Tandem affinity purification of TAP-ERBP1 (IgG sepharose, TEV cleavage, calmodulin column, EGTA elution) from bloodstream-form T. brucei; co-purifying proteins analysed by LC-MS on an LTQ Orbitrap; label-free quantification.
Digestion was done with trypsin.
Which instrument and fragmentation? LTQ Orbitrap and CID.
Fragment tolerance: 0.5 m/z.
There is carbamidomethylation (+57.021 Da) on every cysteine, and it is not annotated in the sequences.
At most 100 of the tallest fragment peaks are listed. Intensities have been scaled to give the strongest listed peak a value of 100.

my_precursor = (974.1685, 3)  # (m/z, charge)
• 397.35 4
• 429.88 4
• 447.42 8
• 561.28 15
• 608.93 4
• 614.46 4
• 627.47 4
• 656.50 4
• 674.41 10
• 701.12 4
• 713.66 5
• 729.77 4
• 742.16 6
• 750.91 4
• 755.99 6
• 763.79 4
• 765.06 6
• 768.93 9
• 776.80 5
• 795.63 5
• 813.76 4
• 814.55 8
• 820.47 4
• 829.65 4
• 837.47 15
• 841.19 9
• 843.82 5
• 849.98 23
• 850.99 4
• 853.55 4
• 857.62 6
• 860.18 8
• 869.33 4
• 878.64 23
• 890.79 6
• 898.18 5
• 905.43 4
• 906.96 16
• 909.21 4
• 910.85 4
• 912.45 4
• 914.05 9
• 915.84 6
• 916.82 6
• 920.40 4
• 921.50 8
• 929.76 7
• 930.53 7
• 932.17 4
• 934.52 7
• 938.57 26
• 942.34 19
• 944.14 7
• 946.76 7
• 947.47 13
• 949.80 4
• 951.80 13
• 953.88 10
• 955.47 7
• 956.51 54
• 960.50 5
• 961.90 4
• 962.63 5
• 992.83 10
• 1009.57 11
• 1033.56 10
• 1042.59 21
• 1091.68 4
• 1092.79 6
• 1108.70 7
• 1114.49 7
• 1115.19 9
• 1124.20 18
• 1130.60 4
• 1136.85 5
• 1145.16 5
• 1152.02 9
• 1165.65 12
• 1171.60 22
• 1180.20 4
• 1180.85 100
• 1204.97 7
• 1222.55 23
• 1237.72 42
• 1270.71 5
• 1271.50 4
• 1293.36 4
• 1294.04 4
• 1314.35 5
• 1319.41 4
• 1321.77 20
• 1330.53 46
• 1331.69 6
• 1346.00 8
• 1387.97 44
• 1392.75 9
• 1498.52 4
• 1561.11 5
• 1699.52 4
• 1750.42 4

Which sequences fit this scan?
EVWRPSATTSGALTAVAGGVATYLNWNK
ID confidence: confident
Could also be: nothing close

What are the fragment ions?
y3 447.42
y4 561.28
y5 674.41
b15++ 765.06
b16++ 814.55
y6-NH3 820.47
y6 837.47
b17-H2O++ 841.19
b17++ 849.98
b18++ 878.64
b19++ 906.96
y7-NH3 921.50
y7 938.57
y19++ or b20-H2O++ 947.47
b20++ 956.51
y8 1009.57
b22-H2O++ 1033.56
b22++ 1042.59
y9 1108.70
b23-H2O++ 1115.19
b23++ 1124.20
y10 1165.65
b24-H2O++ 1171.60
b24++ 1180.85
y11 1222.55
b25++ 1237.72
b26-H2O++ 1321.77
b26++ 1330.53
b27++ 1387.97
y13 1392.75

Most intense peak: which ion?
Assignment for m/z 1180.85: b24++, i.e. the first 24 residues (EVWRPSATTSGALTAVAGGVATYL), charge 2+.

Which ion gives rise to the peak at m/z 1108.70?
The peak at m/z 1108.70 belongs to y9, i.e. the last 9 residues (VATYLNWNK), charge 1+.